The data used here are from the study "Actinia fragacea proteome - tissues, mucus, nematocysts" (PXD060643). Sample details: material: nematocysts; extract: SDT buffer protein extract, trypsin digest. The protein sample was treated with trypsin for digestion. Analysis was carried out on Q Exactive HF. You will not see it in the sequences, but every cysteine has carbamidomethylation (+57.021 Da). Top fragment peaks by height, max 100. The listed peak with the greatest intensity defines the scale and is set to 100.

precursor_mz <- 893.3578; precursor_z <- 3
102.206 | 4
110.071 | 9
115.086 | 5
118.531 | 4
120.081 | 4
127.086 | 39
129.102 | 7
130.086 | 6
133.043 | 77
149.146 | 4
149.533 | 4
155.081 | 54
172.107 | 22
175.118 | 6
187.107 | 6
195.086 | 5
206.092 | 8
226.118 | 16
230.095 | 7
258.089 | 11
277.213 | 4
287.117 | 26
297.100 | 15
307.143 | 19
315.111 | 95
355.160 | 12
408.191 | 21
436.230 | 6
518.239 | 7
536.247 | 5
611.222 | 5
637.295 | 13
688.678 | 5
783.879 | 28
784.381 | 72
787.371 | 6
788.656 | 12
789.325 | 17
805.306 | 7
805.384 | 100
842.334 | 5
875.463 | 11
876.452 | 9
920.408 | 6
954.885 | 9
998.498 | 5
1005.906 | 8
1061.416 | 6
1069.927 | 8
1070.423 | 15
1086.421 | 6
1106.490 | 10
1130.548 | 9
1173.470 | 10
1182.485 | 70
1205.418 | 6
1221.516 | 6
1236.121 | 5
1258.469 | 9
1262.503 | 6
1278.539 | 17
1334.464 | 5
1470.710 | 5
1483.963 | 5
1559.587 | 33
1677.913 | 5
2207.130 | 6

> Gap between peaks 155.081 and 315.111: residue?
The spacing of 160.030 matches cysteine (C) with carbamidomethylation, whose residue mass is 160.031.

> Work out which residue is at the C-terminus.
K (lysine).

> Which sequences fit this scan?
GPCPQETECFGHGDWDPATQTCK (prob. 0.99)

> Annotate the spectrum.
  110.071 immonium H
  120.081 immonium F
  127.086 a2
  129.102 y1-H2O
  130.086 y1-NH3
  133.043 immonium C(cam)
  155.081 b2
  195.086 GH internal
  226.118 PQ internal
  230.095 PC-CO internal
  258.089 PC internal
  287.117 a3
  297.100 b3-H2O
  307.143 y2
  315.111 b3
  355.160 PQE internal
  408.191 y3
  518.239 y4-H2O
  536.247 y4
  637.295 y5
  787.371 y7-H2O
  788.656 y20+++
  805.384 y7
  920.408 y8
  954.885 y16++
  1061.416 y18-NH3++
  1069.927 y18++
  1070.423 y18++ isotope
  1106.490 y9
  1173.470 y20-H2O++
  1182.485 y20++
  1221.516 y10
  1262.503 y21++
  1278.539 y11